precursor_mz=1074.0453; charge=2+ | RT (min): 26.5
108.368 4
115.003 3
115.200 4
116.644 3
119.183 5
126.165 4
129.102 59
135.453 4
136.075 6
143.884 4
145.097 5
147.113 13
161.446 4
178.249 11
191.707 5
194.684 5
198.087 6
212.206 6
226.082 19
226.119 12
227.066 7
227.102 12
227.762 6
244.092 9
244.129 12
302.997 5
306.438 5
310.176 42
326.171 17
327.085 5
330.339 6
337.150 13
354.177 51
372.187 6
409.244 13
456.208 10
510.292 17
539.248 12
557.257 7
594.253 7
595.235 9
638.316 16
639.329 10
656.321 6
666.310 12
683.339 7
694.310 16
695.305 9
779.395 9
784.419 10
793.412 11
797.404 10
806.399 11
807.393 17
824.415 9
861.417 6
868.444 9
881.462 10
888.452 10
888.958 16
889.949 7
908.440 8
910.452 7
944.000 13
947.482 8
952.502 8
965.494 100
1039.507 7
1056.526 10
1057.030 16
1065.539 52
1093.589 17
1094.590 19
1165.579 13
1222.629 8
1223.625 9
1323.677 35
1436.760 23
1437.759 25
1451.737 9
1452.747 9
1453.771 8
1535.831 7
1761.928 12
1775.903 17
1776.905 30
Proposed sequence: DDQPEVIKEKPAGTETVYK
Certainty: medium
Not ruled out: DQDPEVIKEKPAGTETVYK [very low]
Peak assignments under the best match:
- 965.49: y9
- 129.10: y1-H2O
- 1065.54: precursor-NH3++
- 310.18: y2
- 1094.59: y10 M+1
- 1093.59: y10
- 510.29: y4
- 326.17: PEV internal
- 409.24: y3
- 147.11: y1
- 1165.58: b10-NH3
- 226.12: PAG internal
- 797.40: y7
- 639.33: y5
- 456.21: PAGTE internal
- 868.44: y8
- 779.40: y7-H2O
- 1223.63: y11 M+1
- 908.44: b8-NH3
- 947.48: y9-H2O
- 1222.63: y11
- 910.45: b17-H2O++
- 557.26: PAGTET internal
- 861.42: b16-NH3++
- 136.08: Imm-Y

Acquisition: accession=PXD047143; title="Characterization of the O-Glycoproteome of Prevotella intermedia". Source organism: Prevotella intermedia ATCC 25611 = DSM 20706. Recorded for this sample: strain: ATCC 25611. The protein sample was treated with trypsin for digestion. The peptides were measured on Orbitrap Fusion Lumos.